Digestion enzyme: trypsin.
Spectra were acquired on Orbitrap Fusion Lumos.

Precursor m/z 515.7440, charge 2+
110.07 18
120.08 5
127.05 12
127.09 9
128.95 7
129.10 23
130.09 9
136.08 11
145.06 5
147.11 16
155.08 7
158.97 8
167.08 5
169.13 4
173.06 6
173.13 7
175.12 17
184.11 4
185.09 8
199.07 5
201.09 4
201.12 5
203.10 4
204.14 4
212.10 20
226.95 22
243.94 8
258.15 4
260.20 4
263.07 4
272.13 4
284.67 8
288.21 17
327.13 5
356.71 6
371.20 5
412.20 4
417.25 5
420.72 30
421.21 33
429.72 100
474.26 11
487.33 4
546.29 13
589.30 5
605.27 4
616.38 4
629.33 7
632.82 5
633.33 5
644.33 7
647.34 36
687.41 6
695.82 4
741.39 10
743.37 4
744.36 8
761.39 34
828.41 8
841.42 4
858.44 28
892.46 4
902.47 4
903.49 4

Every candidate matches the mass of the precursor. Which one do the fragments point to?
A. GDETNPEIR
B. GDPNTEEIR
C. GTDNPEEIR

B, sequence GDPNTEEIR. b and y ions matched: 6 for A, 9 for B and 4 for C.

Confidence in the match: 0.99
Peaks accounted for: 145.06 = a2, 173.06 = b2, 175.12 = y1, 184.11 = internal PN-28, 212.10 = internal PN, 288.21 = y2, 327.13 = internal DPN, 417.25 = y3, 420.72 = y7-18^2, 421.21 = y7-17^2, 429.72 = y7^2, 546.29 = y4, 629.33 = y5-18, 647.34 = y5, 743.37 = y6-18, 744.36 = y6-17, 761.39 = y6, 841.42 = y7-17, 858.44 = y7